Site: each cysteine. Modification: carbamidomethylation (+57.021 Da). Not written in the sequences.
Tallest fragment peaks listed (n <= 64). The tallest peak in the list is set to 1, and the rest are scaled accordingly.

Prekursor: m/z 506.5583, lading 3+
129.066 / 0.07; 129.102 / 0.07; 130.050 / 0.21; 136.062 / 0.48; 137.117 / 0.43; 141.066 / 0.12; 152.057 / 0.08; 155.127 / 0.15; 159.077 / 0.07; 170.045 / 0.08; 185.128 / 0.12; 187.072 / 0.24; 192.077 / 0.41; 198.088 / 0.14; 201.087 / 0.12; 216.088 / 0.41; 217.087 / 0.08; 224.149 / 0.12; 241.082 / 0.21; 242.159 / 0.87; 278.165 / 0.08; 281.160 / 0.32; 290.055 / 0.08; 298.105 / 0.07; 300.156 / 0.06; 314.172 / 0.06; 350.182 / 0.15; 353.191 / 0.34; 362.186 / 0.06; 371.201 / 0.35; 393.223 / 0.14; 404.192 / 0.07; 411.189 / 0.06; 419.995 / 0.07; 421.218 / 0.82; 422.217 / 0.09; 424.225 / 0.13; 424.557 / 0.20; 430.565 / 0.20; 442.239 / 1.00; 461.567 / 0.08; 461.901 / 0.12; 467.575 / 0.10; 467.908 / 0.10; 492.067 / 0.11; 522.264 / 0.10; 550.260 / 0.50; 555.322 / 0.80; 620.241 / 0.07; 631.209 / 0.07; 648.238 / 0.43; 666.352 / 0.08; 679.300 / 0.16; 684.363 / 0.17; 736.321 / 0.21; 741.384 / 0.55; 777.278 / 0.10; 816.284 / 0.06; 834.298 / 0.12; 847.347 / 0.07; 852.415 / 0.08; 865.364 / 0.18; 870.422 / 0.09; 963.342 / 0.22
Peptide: NR[+10.0083]S[+79.9663]AEEGELAESK[+8.0142] (very high, 99%)
Elemental formula: C44[13C]12H95N12[15N]6O28P
Bond coverage: 9 of 12
Source protein: 182 kDa tankyrase-1-binding protein (TNKS1BP1, Q9C0C2)
Organism: Homo sapiens
Observed mass: 1516.653 Da
Order not fixed by the main ion series: N1-R2, S3-E5
Peak assignments:
137.117  y1-H2O
155.127  y1
159.077  EG-CO internal
185.128  LA internal
187.072  EG internal
201.087  AE internal
224.149  y2-H2O
242.159  y2
278.165  y5++
281.160  b2
300.156  GEL internal
314.172  ELA internal
350.182  b3-H3PO4
353.191  y3-H2O
371.201  y3
421.218  b4-H3PO4
422.217  b4-H3PO4 iso1
424.225  y4-H2O
442.239  y4
550.260  b5-H3PO4
555.322  y5
620.241  a5
631.209  b5-NH3
648.238  b5
666.352  y6-H2O
679.300  b6-H3PO4
684.363  y6
736.321  b7-H3PO4
741.384  y7
777.278  b6
816.284  b7-H2O
834.298  b7
852.415  y8-H2O
865.364  b8-H3PO4
870.422  y8
963.342  b8

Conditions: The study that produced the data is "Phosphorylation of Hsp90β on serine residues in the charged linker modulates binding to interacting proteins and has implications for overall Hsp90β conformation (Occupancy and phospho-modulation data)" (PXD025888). The sample was sourced from Homo sapiens. The peptides were measured on Orbitrap Fusion.